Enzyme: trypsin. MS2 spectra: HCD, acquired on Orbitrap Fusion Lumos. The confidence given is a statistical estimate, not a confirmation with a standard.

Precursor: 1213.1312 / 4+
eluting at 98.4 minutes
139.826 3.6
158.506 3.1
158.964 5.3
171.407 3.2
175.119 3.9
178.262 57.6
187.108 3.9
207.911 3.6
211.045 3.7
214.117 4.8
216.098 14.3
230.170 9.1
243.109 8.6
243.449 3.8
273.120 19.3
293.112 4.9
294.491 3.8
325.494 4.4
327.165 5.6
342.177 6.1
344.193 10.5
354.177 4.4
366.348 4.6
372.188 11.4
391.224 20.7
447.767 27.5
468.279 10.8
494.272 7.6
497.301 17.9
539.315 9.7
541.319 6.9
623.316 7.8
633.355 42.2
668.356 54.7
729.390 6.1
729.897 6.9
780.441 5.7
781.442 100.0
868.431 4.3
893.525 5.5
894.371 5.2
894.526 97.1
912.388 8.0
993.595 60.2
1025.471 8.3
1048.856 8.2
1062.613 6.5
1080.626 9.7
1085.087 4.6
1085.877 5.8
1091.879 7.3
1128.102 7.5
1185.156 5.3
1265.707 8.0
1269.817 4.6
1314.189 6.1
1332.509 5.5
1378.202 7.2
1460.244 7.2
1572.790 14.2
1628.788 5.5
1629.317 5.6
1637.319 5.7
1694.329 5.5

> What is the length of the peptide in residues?
Its length is 33 residues.

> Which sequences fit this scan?
[+304.2071]-YAELLVSQGVVNQPEYEEEISK[+304.2071]YDK[+304.2071]IC[+57.0215]EEAFTR (confidence 99%)

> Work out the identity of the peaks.
b4 781.442, b5 894.526, b6 993.595, b3 668.356, internal-SQG 273.120, internal-SQ 216.098, y10 1572.790, internal-VSQG 372.188, b1 468.279, b7 1080.626, b2 539.315, internal-NQ 243.109, y8 1025.471, y20³⁺ 1048.856, y7 912.388, b9 1265.707, y5 623.316, y4 494.272, y13²⁺ 1128.102, y17²⁺ 1378.202, y9²⁺ iso1 729.897, b7-H2O 1062.613, internal-VNQ 342.177, y9²⁺ 729.390, y7-H2O 894.371, internal-EY 293.112, internal-VN 214.117, y11²⁺ 868.431, internal-VS 187.108, y1 175.119

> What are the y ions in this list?
y1, y4, y5, y7, y8, y9, y10, y11, y13, y17 and y20.

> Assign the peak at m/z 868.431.
m/z 868.431 is due to y11²⁺, that is, the last 11 residues (YDKICEEAFTR), charge 2+.

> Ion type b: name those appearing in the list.
b1, b2, b3, b4, b5, b6, b7 and b9.

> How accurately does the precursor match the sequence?
Against the calculated m/z of 1213.1320, the error is -0.7 ppm.